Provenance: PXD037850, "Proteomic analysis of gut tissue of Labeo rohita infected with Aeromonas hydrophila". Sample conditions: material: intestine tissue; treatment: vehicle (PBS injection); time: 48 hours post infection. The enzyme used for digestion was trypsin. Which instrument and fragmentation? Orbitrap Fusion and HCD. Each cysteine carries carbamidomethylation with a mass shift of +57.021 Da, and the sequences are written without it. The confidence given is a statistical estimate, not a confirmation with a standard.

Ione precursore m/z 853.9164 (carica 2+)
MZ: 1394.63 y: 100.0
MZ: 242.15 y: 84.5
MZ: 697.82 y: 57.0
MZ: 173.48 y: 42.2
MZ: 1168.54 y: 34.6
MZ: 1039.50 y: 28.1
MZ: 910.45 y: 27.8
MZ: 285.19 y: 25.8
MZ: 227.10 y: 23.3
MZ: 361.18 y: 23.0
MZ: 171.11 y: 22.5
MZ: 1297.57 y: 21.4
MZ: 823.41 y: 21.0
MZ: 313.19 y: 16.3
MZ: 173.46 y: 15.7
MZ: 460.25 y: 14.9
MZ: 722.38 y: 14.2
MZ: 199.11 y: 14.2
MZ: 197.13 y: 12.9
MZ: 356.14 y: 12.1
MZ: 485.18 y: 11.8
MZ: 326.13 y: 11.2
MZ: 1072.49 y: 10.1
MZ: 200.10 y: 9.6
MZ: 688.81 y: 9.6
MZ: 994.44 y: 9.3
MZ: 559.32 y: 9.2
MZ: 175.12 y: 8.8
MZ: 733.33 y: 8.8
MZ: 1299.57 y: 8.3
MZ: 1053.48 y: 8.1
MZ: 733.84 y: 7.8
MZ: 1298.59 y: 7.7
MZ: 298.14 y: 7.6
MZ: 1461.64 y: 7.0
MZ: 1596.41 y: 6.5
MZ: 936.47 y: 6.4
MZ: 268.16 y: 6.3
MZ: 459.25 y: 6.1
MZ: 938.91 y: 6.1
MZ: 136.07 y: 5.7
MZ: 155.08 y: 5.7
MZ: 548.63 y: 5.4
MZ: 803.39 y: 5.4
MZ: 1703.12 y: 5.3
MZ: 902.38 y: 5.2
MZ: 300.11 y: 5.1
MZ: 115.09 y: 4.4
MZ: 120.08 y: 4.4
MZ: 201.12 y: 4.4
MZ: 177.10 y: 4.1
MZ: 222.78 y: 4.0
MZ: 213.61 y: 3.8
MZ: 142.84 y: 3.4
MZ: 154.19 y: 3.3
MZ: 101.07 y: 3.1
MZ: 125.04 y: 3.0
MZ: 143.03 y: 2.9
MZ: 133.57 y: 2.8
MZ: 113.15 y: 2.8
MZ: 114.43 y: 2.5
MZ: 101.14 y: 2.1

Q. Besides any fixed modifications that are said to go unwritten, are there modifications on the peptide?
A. Nope.

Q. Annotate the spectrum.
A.
- y1, 175.12
- y3, 361.18
- y4, 460.25
- y5, 559.32
- y6, 722.38
- y7, 823.41
- y8, 910.45
- y9, 1039.50
- y10, 1168.54
- y11, 1297.57
- y12, 1394.63
- y12 2+, 697.82
- y13 2+, 733.33
- b2, 171.11
- b3, 242.15
- b4, 313.19
- y12-H2O 2+, 688.81
- a4, 285.19
- internal PE-CO, 199.11
- internal GAA, 200.10
- internal PE, 227.10
- internal APE, 298.14
- internal PEE, 356.14
- internal PEEE, 485.18
- imm Y, 136.07

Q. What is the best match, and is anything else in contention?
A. LGAAPEEESTYVVGER
Est. probability: 0.99

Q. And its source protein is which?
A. NSFL1 cofactor p47 (H4Q32_015860, A0ABQ8LHI7), residues 157 to 172; number of other genes with the same peptide: 1.